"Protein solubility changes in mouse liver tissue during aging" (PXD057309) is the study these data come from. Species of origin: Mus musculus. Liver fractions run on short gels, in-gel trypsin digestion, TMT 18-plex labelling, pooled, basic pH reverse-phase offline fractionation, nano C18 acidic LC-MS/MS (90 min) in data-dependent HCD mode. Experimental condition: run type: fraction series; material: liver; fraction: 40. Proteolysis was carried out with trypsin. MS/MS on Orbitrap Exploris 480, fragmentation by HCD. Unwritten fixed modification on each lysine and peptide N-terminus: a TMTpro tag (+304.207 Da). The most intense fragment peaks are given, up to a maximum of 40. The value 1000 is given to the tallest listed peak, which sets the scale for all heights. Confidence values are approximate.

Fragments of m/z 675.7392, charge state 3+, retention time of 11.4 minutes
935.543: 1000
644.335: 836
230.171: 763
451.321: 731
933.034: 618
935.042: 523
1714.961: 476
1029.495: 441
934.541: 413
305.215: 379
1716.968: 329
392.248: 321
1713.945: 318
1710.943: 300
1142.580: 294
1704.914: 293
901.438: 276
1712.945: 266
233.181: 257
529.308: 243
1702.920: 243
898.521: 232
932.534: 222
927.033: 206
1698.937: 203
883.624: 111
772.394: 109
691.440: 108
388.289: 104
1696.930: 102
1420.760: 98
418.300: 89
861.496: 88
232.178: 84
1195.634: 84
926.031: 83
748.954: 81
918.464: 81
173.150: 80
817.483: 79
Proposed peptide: SHDQEQLKK [secure]
Modifications: only the fixed ones | Chemical formula: C70[13C]21H152N18[15N]6O26 | Mass error: +6.0 ppm | Bonds covered: 8 of 8 | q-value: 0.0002 | Organism: Mus musculus
Peak assignments: 305.215 [tag ion]; 392.248 [b(1)]; 451.321 [y(1)]; 529.308 [b(2)]; 644.335 [b(3)]; 691.440 [y(6)++]; 748.954 [y(7)++]; 772.394 [b(4)]; 817.483 [y(8)++]; 883.624 [y(2)]; 901.438 [b(5)]; 1029.495 [b(6)]; 1142.580 [b(7)]